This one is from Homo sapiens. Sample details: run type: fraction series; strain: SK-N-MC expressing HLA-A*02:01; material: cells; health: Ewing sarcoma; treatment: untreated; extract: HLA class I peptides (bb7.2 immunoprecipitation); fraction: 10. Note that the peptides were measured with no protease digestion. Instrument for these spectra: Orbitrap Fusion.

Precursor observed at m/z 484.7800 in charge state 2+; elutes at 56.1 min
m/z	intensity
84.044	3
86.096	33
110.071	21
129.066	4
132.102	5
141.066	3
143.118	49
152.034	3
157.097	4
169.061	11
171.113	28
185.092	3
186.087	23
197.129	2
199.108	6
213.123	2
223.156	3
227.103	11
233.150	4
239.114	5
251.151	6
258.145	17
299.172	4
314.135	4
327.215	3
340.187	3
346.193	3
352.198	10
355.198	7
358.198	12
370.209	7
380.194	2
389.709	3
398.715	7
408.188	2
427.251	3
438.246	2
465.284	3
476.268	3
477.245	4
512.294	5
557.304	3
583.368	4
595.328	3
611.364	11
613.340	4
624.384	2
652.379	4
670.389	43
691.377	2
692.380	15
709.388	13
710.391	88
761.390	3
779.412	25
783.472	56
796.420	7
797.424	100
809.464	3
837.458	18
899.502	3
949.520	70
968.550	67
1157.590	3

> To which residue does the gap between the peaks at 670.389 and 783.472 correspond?
The difference is 113.083, which corresponds to leucine or isoleucine (L/I), residue mass 113.084.

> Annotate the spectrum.
y1 +L at 132.102, y3 +PE at 358.198, y6 +GRV at 670.389, y7 +L at 783.472, b2 +GQ at 186.087, b3 +L at 299.172, b5 +GR at 512.294, b6 +V at 611.364, b8 +PE at 837.458, y3-H2O at 340.187, y6-H2O at 652.379, b2-NH3 at 169.061, a6 at 583.368, a8 at 809.464, precursor-NH3++ at 476.268, precursor at 968.550, internal LGR at 327.215, immonium E-H2O at 84.044, immonium L/I at 86.096

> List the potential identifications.
GQLGRVPEL - confident

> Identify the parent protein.
Regulator of chromosome condensation (RCC1, P18754), residues 202 to 210.